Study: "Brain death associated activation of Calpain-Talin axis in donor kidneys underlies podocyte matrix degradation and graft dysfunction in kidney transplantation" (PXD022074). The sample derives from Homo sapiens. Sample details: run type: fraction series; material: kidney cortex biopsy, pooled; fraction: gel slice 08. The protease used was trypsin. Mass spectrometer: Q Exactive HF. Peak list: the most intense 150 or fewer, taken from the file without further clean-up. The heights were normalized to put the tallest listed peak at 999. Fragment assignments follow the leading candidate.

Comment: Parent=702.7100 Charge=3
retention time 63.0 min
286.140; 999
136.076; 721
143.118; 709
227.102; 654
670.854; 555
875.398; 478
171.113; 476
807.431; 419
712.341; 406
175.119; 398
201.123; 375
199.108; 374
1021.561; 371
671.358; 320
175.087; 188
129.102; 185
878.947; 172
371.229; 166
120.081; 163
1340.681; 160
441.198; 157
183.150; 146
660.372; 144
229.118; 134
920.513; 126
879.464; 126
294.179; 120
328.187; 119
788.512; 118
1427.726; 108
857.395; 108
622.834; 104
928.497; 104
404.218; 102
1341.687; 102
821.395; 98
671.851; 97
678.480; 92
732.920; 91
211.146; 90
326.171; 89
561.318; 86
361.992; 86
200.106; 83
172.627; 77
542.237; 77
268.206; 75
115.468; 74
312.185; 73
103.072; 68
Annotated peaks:
175.12	y1
660.37	y5
807.43	y6
404.22	y6++
920.51	y7
1021.56	y8
542.24	b4
712.34	b6
875.40	b7
857.40	b7-H2O
120.08	Imm-F
136.08	Imm-Y
Hits:
1. (ac)-HSQFIGYPITLFVEKER	45%
Precursor neutral mass: 2105.108 Da